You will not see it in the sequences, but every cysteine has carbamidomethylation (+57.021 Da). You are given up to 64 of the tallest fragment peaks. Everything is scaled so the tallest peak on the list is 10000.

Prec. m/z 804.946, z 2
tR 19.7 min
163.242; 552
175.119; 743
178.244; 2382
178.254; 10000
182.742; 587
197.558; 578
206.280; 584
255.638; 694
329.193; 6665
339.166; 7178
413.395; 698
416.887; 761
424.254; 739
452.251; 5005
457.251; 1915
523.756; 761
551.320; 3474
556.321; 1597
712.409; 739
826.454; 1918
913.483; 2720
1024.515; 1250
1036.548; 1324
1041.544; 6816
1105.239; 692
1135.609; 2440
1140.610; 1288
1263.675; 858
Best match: QVQLVQSGGGVVQPGR
Probability correct: 99%
PTMs: none
Molecular formula: C68H117N23O22
Calculated monoisotopic mass: 1607.8744 Da
Intensity explained: 72%
Bonds covered: 9 of 15
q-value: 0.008
Protein's organism: Homo sapiens
Neutral mass: 1607.877 Da
Residues the ladder does not order: Q1-L4, G10-V11, P14-G15
Marked peaks: b3-17 at 339.166, y11 at 1041.544, y3 at 329.193, b4-17 at 452.251, b5-17 at 551.320, y10 at 913.483, b12-17 at 1135.609, y9 at 826.454, y4 at 457.251, y5 at 556.321, b11-17 at 1036.548, y12 at 1140.610, y11-17 at 1024.515, b13-17 at 1263.675, y1 at 175.119, int VVQP at 424.254, y7 at 712.409

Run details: Sample source (organism): Homo sapiens. Digestion protease: trypsin. Instrument used: Orbitrap Fusion Lumos. Fragmentation used: HCD.